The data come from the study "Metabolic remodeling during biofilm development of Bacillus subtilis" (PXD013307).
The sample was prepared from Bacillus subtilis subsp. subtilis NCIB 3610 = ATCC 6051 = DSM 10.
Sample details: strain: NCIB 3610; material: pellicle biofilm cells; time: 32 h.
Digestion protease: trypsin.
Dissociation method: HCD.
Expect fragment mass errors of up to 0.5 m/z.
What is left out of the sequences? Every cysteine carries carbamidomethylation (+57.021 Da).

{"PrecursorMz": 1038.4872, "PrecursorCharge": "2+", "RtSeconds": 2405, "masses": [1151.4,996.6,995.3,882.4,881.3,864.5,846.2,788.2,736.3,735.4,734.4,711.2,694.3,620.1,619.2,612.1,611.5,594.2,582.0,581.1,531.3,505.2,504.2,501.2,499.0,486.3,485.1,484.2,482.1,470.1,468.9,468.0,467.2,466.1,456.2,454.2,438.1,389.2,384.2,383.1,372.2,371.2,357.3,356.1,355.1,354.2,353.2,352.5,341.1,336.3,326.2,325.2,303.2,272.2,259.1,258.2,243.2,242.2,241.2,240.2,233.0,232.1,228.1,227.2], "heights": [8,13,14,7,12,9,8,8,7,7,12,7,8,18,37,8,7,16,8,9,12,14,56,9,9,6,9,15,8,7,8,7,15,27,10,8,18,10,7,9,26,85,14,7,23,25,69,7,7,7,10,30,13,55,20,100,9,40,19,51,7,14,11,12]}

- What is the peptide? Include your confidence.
  EQLIQVSGPENFDDSNAGR
Confidence: 99%
Competing matches: nothing close

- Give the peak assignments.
  y2 = 232.1; y3 = 303.2; y5 = 504.2; y6 = 619.2; y7 = 734.4; y8 = 881.3; y9 = 995.3; y11²⁺ = 611.5; b2 = 258.2; b3 = 371.2; b4 = 484.2; b5 = 612.1; b6 = 711.2; b3-H2O = 353.2; b5-H2O = 594.2; b6-NH3 = 694.3; a4 = 456.2; b3+i = 372.2; y5+i = 505.2; y6+i = 620.1; y7+i = 735.4; y8+i = 882.4

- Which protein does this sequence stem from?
  Glycolate oxidase subunit GlcD (glcD, P94535), residues 8 to 26.